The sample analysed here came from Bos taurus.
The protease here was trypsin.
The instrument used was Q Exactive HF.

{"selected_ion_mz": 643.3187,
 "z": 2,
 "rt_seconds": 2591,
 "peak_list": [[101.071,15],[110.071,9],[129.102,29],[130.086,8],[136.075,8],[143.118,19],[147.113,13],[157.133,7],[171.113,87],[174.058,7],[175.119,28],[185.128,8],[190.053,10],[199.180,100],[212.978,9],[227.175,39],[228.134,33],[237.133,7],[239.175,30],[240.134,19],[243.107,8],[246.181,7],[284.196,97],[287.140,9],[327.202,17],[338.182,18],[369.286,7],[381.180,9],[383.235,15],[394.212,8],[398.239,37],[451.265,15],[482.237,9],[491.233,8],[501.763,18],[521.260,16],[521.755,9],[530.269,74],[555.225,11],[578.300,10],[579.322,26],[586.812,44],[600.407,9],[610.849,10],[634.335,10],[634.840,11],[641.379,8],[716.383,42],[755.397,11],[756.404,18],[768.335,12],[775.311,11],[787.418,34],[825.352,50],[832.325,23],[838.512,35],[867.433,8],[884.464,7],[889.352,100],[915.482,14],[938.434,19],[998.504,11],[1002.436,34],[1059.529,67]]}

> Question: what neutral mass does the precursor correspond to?
Neutral mass = 2 × (m/z − 1.00728) = 1284.623 Da.

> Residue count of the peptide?
12 residues in total.

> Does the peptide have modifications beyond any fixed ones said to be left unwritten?
Yes. What should be reported: propionamide on C9 and oxidation on M10.

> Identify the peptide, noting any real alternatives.
VALLGGGYC[+71.0371]M[+15.9949]SK
Probability: 0.99

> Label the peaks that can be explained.
889.35 y8 | 284.20 b3 | 171.11 b2 | 825.35 y8-CH4SO | 1002.44 y9 | 228.13 internal LGG | 129.10 y1-H2O | 832.33 y7 | 143.12 a2 | 938.43 y9-CH4SO | 147.11 y1 | 768.34 y7-CH4SO | 775.31 y6 | 555.23 y4 | 381.18 y3 | 136.08 immonium Y | 130.09 y1-NH3

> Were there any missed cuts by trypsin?
None.

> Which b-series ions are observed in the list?
b2 and b3.

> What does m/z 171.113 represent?
The signal at m/z 171.113 corresponds to b2, namely the first 2 residues (VA), charge 1+.

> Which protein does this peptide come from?
Retinol dehydrogenase 16 (all-trans) (RDH16, A0A3Q1N166), residues 192 to 203.